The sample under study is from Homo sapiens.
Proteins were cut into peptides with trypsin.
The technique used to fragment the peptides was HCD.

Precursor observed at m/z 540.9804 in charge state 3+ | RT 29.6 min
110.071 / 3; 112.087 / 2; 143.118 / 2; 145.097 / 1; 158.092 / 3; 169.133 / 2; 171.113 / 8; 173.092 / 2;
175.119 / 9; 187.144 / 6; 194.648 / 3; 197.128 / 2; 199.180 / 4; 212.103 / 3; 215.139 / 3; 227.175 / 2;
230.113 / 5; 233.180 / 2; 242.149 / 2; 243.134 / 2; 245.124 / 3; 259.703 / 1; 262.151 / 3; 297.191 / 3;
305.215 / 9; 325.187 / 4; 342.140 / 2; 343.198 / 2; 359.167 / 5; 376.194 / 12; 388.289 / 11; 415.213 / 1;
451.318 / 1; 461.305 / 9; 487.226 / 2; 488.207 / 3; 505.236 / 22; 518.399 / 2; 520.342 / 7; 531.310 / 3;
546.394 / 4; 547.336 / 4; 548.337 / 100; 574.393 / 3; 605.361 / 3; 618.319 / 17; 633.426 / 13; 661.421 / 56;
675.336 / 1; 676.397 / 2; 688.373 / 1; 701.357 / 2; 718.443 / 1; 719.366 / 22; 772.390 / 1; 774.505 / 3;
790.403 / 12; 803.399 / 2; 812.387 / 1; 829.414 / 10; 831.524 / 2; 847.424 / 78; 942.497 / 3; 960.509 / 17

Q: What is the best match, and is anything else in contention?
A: DK[TMTpro]ILGATIENSR, 99%

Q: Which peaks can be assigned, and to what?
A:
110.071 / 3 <?>; 112.087 / 2 <imm R-NH3>; 143.118 / 2 <internal LG-CO>; 145.097 / 1 <internal AT-CO>; 158.092 / 3 <y1-NH3>; 169.133 / 2 <?>; 171.113 / 8 <internal LG>; 173.092 / 2 <internal AT>;
175.119 / 9 <y1>; 187.144 / 6 <internal TI-CO>; 194.648 / 3 <?>; 197.128 / 2 <internal TI-H2O>; 199.180 / 4 <internal IL-CO>; 212.103 / 3 <internal GAT-H2O>; 215.139 / 3 <internal TI>; 227.175 / 2 <internal IL>;
230.113 / 5 <internal GAT>; 233.180 / 2 <?>; 242.149 / 2 <internal LGA>; 243.134 / 2 <internal IE>; 245.124 / 3 <y2-NH3>; 259.703 / 1 <?>; 262.151 / 3 <y2>; 297.191 / 3 <?>;
305.215 / 9 <whole tag>; 325.187 / 4 <?>; 342.140 / 2 <?>; 343.198 / 2 <internal LGAT>; 359.167 / 5 <y3-NH3>; 376.194 / 12 <y3>; 388.289 / 11 <?>; 415.213 / 1 <y8-H2O(2+)>;
451.318 / 1 <?>; 461.305 / 9 <?>; 487.226 / 2 <y4-H2O>; 488.207 / 3 <y4-NH3>; 505.236 / 22 <y4>; 518.399 / 2 <internal K[TMTpro]I-CO>; 520.342 / 7 <a2>; 531.310 / 3 <b2-NH3>;
546.394 / 4 <internal K[TMTpro]I>; 547.336 / 4 <?>; 548.337 / 100 <b2>; 574.393 / 3 <?>; 605.361 / 3 <?>; 618.319 / 17 <y5>; 633.426 / 13 <a3>; 661.421 / 56 <b3>;
675.336 / 1 <?>; 676.397 / 2 <?>; 688.373 / 1 <?>; 701.357 / 2 <y6-H2O>; 718.443 / 1 <?>; 719.366 / 22 <y6>; 772.390 / 1 <y7-H2O>; 774.505 / 3 <b4>;
790.403 / 12 <y7>; 803.399 / 2 <?>; 812.387 / 1 <?>; 829.414 / 10 <y8-H2O>; 831.524 / 2 <b5>; 847.424 / 78 <y8>; 942.497 / 3 <y9-H2O>; 960.509 / 17 <y9>

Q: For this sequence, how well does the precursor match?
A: We calculate m/z 540.9795, so the error is +1.6 ppm.